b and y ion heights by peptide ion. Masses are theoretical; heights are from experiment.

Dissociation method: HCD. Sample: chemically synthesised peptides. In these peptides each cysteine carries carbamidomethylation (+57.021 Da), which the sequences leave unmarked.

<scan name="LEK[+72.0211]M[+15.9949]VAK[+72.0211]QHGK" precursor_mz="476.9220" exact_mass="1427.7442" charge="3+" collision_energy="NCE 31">
<mz>147.11 204.13 243.13 295.65 335.19 341.19 345.18 420.24 443.25 469.25 493.76 590.29 593.82 658.34 669.37 689.35 740.40 760.39 839.47 986.51</mz>
<abundance>1000 675 221 99 86 378 206 165 259 146 53 184 499 354 389 17 481 38 260 124</abundance>
<label>"y1" "y2" "b2" "b4^2" "y5^2" "y3" "b5^2" "y7^2" "b3" "y4" "y8^2" "b4" "y9^2" "y10^2" "y5" "b5" "y6" "b6" "y7" "y8"</label>
</scan>

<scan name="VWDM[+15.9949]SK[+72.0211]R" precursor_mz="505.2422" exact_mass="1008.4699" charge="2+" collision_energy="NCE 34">
<mz>175.12 286.15 362.67 375.24 401.18 455.71 462.27 609.30 724.33 910.41</mz>
<abundance>279 147 18 61 38 82 168 269 1000 264</abundance>
<label>"y1" "b2" "y5^2" "y2" "b3" "y6^2" "y3" "y4" "y5" "y6"</label>
</scan>

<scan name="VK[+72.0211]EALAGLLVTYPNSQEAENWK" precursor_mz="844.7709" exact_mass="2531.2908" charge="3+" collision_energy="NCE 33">
<mz>147.11 300.19 333.19 342.70 371.21 427.75 429.23 447.24 484.29 500.27 576.28 601.78 613.36 647.31 683.31 684.39 741.41 776.36 854.50 904.42 967.58 991.45 1105.49 1202.54 1365.61 1466.65</mz>
<abundance>181 116 84 35 73 90 100 114 121 159 56 170 69 166 66 131 633 104 750 51 153 161 128 1000 130 166</abundance>
<label>"y1" "b2" "y2" "b6^2" "b7^2" "b8^2" "b3" "y3" "b9^2" "b4" "y4" "y10^2" "b5" "y5" "y11^2" "b6" "b7" "y6" "b8" "y7" "b9" "y8" "y9" "y10" "y11" "y12"</label>
</scan>

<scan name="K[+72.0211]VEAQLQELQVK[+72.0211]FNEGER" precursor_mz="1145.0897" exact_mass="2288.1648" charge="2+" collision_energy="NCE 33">
<mz>175.12 300.19 361.18 429.23 490.23 500.27 604.27 628.33 741.41 751.34 869.47 951.45 998.52 1050.52 1111.60 1178.58 1291.66 1420.71 1548.77 1661.85 1789.91 1860.95 1989.99</mz>
<abundance>342 642 367 576 128 217 325 240 233 595 81 1000 163 611 45 829 752 731 805 654 179 145 155</abundance>
<label>"y1" "b2" "y3" "b3" "y4" "b4" "y5" "b5" "b6" "y6" "b7" "y7" "b8" "y8" "b9" "y9" "y10" "y11" "y12" "y13" "y14" "y15" "y16"</label>
</scan>

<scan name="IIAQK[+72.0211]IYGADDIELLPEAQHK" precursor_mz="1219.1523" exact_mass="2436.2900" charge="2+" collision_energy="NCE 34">
<mz>147.11 227.18 284.17 298.21 412.23 426.27 483.27 612.31 626.39 709.36 739.47 822.45 935.53 1064.57 1177.66 1292.68 1407.71 1478.75 1535.77 1698.83 1811.92</mz>
<abundance>26 184 158 55 35 102 155 38 362 1000 69 210 79 97 83 53 85 55 250 243 100</abundance>
<label>"y1" "b2" "y2" "b3" "y3" "b4" "y4" "y5" "b5" "y6" "b6" "y7" "y8" "y9" "y10" "y11" "y12" "y13" "y14" "y15" "y16"</label>
</scan>

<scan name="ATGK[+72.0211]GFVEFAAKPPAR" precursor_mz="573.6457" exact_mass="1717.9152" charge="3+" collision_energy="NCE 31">
<mz>173.09 175.12 230.11 246.16 343.21 429.25 430.23 440.26 493.77 505.25 543.31 568.36 616.84 639.39 645.35 710.43 745.41 773.92 857.50 862.43 986.54 1009.50 1085.61</mz>
<abundance>223 1000 17 11 30 8 54 448 42 488 191 170 77 104 708 199 105 90 133 13 122 24 91</abundance>
<label>"b2" "y1" "b3" "y2" "y3" "y8^2" "b4" "y4" "y9^2" "b9^2" "y10^2" "y5" "y11^2" "y6" "y12^2" "y7" "y13^2" "y14^2" "y8" "b8" "y9" "b9" "y10"</label>
</scan>

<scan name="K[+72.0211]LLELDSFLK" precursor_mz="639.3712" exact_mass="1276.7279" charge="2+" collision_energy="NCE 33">
<mz>147.11 260.20 314.21 407.27 427.29 494.30 556.33 609.32 722.41 784.45 851.45 871.48 964.53 1077.62</mz>
<abundance>100 108 349 80 201 213 37 149 229 9 359 9 1000 226</abundance>
<label>"y1" "y2" "b2" "y3" "b3" "y4" "b4" "y5" "y6" "b6" "y7" "b7" "y8" "y9"</label>
</scan>

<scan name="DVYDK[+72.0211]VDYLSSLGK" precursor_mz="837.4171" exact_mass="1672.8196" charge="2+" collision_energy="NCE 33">
<mz>147.11 204.13 215.10 317.22 378.17 404.25 491.28 493.19 591.32 604.37 693.31 767.43 792.38 882.46 981.53 1181.64 1296.67 1459.73 1470.70</mz>
<abundance>137 443 529 237 169 369 608 92 45 304 232 383 35 1000 788 268 412 175 31</abundance>
<label>"y1" "y2" "b2" "y3" "b3" "y4" "y5" "b4" "y10^2" "y6" "b5" "y7" "b6" "y8" "y9" "y10" "y11" "y12" "b12"</label>
</scan>

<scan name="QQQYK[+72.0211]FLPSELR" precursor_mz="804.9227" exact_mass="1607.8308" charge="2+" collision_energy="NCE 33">
<mz>175.12 257.12 288.20 417.25 504.28 548.25 601.33 714.41 861.48 1061.60 1224.66</mz>
<abundance>105 39 135 17 53 116 1000 394 685 284 143</abundance>
<label>"y1" "b2" "y2" "y3" "y4" "b4" "y5" "y6" "y7" "y8" "y9"</label>
</scan>

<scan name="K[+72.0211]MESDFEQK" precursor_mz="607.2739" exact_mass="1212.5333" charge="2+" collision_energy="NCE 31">
<mz>147.11 275.17 332.16 377.17 404.21 461.21 507.22 534.22 548.24 551.28 663.27 666.31 753.34 810.33 882.38 939.38 1013.42 1067.44</mz>
<abundance>1000 388 433 473 93 223 49 56 87 304 105 52 296 145 694 18 338 96</abundance>
<label>"y1" "y2" "b2" "y6^2" "y3" "b3" "y8^2" "b8^2" "b4" "y4" "b5" "y5" "y6" "b6" "y7" "b7" "y8" "b8"</label>
</scan>

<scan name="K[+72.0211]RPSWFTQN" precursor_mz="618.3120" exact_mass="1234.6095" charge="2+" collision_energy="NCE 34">
<mz>133.06 261.12 357.22 362.17 364.20 437.73 488.26 509.24 541.31 727.39 874.46 879.40 975.50 1103.56</mz>
<abundance>339 274 405 130 84 95 163 28 205 946 1000 29 530 240</abundance>
<label>"y1" "y2" "b2" "y3" "b5^2" "b6^2" "b7^2" "y4" "b4" "b5" "b6" "y7" "b7" "b8"</label>
</scan>